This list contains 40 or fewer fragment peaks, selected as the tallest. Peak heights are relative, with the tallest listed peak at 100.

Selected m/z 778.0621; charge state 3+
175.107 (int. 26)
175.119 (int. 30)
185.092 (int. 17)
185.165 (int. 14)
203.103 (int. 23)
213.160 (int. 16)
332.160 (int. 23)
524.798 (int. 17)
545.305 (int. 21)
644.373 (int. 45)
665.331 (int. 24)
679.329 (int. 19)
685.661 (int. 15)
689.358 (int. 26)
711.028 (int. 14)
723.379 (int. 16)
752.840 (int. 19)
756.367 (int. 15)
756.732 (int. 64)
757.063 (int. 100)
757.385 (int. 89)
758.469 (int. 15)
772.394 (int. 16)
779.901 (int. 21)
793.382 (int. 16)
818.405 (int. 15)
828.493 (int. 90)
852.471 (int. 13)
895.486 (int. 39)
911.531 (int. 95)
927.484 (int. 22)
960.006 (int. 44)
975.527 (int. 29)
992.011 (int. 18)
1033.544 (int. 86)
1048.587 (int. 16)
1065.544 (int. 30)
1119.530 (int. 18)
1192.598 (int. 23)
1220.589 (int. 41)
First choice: TTFESARPTQTHM(ox)ALVQLER (high)
Formula: C99H162N30O33S; Calculated mass: 2331.1641 Da; Precursor error: +0.1 ppm; Intensity explained: 76%; Bond coverage: 11 of 19; Source protein: NAD-dependent protein deacylase sirtuin-6 (SIRT6, Q8N6T7); Location: 84-103; Species: Homo sapiens; Measured neutral mass: 2331.164 Da; Order not fixed by the main ion series: S5-R7, P8-Q10, A14-L15, Q17-E19
Identified fragments: 175.119 (y1) | 545.305 (y4) | 644.373 (y5) | 828.493 (y7) | 975.527 (y8) | 927.484 (y16++) | 992.011 (y17++) | 1065.544 (y18++) | 203.103 (b2) | 793.382 (b7) | 1119.530 (b10) | 1220.589 (b11) | 679.329 (b12++) | 752.840 (b13++) | 911.531 (y8-CH4SO) | 1048.587 (y9-CH4SO) | 895.486 (y16-CH4SO++) | 960.006 (y17-CH4SO++) | 1033.544 (y18-CH4SO++) | 185.092 (b2-H2O) | 332.160 (b3-H2O) | 175.107 (a2) | 1192.598 (a11) | 756.732 (precursor-CH4SO+++) | 772.394 (precursor-NH3+++) | 757.063 (precursor-CH4SO+++ iso1)

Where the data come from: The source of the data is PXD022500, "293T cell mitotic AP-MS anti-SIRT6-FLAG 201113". The sample analysed here came from Homo sapiens. Sample details: strain: HEK293T; material: cells; treatment: paclitaxel (mitotic arrest); time: mitosis; medium: DMEM with 10% fetal bovine serum; extract: anti-FLAG immunoprecipitation, in-gel digest. Peptides were generated by digestion with trypsin. MS/MS on Q Exactive HF, fragmentation by HCD.